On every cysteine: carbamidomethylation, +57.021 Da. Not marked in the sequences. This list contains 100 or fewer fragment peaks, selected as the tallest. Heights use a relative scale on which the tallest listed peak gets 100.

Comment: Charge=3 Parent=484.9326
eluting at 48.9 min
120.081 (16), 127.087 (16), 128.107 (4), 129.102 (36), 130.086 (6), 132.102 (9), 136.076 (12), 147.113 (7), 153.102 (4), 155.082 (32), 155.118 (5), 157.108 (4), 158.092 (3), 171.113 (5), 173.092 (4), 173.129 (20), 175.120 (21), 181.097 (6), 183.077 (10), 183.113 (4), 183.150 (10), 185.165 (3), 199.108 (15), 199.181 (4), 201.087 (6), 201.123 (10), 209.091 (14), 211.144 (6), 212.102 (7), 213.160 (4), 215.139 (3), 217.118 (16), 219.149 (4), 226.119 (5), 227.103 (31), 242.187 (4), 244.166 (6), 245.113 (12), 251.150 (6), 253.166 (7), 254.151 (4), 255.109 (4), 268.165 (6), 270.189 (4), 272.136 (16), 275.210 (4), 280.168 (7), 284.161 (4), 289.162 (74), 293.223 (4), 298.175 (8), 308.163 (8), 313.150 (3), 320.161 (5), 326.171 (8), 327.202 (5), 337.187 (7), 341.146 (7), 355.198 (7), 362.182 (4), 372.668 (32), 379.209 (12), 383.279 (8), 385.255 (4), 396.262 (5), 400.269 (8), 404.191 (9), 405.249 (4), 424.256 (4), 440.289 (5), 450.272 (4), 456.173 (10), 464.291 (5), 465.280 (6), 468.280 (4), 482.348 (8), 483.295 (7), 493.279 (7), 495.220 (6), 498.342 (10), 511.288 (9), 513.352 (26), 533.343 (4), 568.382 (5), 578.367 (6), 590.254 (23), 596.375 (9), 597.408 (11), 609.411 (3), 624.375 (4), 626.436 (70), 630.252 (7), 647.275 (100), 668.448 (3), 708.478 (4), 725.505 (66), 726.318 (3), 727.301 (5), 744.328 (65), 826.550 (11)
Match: IKGPLSLPGGEDNR
Confidence: 0.98
Modifications: none
Formula: C62H105N19O21
Error: +1.9 ppm
Share of listed intensity explained: 38%
Bonds covered: 9 of 13
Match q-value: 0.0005
Protein: N-acetyltransferase domain-containing protein (TDE_1481, Q73MM7)
Measured neutral mass: 1451.776 Da
Residues the ladder does not order: I1-K2, G3-P4, L5-S6, G10-E11
Peak assignments: 175.120 = y1 +R, 289.162 = y2 +N, 404.191 = y3 +D, 590.254 = y5 +GE, 647.275 = y6 +G, 744.328 = y7 +P, 372.668 = y7++, 242.187 = b2 +IK, 396.262 = b4 +GP, 596.375 = b6 +LS, 157.108 = y1-H2O, 158.092 = y1-NH3, 272.136 = y2-NH3, 630.252 = y6-NH3, 726.318 = y7-H2O, 727.301 = y7-NH3, 578.367 = b6-H2O, 568.382 = a6, 212.102 = int(PGG), 268.165 = int(GPL), 280.168 = int(PLS-H2O), 298.175 = int(PLS), 341.146 = int(PGGE), 355.198 = int(GPLS), 456.173 = int(PGGED)

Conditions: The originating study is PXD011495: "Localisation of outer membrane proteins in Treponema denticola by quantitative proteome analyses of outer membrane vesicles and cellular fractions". Species: Treponema denticola ATCC 35405. The sample: strain: ATCC 35405. Proteins were digested with trypsin. Acquired on Q Exactive with HCD.